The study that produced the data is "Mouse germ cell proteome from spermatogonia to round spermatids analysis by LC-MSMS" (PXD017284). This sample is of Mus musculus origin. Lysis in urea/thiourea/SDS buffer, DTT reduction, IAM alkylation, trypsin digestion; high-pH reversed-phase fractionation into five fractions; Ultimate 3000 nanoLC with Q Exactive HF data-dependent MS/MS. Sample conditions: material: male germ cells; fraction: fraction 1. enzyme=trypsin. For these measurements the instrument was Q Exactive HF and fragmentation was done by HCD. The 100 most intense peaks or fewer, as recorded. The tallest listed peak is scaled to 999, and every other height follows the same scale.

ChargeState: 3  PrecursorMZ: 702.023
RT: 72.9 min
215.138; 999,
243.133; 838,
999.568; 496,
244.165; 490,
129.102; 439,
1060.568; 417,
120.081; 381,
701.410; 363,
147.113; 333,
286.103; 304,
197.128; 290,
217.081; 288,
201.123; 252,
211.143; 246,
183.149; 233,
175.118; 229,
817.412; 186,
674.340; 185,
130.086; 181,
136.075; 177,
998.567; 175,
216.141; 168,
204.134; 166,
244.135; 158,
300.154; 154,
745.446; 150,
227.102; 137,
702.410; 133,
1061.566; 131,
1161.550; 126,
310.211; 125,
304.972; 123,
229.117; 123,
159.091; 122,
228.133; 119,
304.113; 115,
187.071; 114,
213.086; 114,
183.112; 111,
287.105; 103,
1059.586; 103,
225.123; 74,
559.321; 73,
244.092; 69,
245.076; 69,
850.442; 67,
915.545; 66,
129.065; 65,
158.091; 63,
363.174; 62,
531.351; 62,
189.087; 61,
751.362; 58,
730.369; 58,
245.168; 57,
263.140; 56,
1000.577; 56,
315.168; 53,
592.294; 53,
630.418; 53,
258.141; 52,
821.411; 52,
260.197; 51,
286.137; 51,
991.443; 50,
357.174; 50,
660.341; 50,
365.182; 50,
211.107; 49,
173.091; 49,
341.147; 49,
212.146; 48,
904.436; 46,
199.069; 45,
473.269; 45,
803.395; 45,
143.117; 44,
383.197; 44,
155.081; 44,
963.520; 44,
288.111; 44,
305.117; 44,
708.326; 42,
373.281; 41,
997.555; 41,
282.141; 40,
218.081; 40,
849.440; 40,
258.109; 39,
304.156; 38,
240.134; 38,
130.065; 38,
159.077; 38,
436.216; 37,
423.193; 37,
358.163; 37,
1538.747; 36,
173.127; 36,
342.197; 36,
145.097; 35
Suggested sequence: EVATAGVTDSEEGIDVGTLLK (prob. 90%)
PTMs: none; Elemental formula: C89H150N22O36; Calculated mass: 2103.0583 Da; Share of listed intensity explained: 16%; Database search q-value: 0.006; Order not fixed by the main ion series: E1-V2, T4-E12, G13-I14, G17-T18
Peak assignments: 129.102 -> y1-H2O, 147.113 -> y1, 201.123 -> a2, 130.086 -> y1-NH3, 300.154 -> b3, 745.446 -> y7, 229.117 -> b2, 915.545 -> y9, 531.351 -> y5, 730.369 -> y14-NH3^2, 630.418 -> y6, 260.197 -> y2, 211.107 -> b2-H2O, 383.197 -> b4-H2O, 373.281 -> y3, 282.141 -> b3-H2O